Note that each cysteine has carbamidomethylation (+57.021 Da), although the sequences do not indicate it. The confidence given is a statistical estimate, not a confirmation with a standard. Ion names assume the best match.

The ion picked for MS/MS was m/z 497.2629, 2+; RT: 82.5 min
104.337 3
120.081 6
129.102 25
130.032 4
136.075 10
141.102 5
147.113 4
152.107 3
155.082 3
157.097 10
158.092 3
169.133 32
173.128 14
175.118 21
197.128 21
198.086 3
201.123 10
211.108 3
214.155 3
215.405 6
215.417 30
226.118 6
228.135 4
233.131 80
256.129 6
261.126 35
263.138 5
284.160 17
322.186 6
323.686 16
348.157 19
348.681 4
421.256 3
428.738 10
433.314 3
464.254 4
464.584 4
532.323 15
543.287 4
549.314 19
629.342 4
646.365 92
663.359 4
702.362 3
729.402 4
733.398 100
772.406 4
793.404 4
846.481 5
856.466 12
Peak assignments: 733.398: y7, 646.365: y6, 233.131: a2, 261.126: b2, 197.128: b2-CH4SO, 175.118: y1, 348.157: b3, 549.314: y5, 284.160: b3-CH4SO, 323.686: y6²⁺, 173.128: int. IS-CO, 201.123: int. IS, 120.081: F immonium, 322.186: y2, 226.118: int. PGA, 846.481: y8, 629.342: y6-NH3, 228.135: int. GAV, 158.092: y1-NH3, 421.256: y3, 155.082: int. PG
Best match: M(+15.99)ISPGAVFR 0.99
Mods: oxidation on M1; Calculated mass: 992.5113 Da; Explained intensity: 68%; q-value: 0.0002; Source protein: Phenylalanine--tRNA ligase alpha subunit (pheS, B9L9K2); Observed mass: 992.511 Da

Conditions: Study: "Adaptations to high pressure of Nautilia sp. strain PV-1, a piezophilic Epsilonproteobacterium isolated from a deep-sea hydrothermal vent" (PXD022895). Sample species: Nautilia sp. PV-1. Cells lysed in Laemmli buffer with sonication and urea, SDS-PAGE gel bands trypsin-digested, peptides desalted on a precolumn and separated on a 75 µm nano column; label-free spectral counting on Q Exactive HF with nanoelectrospray. Conditions of this sample: strain: PV-1; material: cells; genome: NZ_CP026530. Digestion enzyme: trypsin. The spectra were recorded on Q Exactive HF.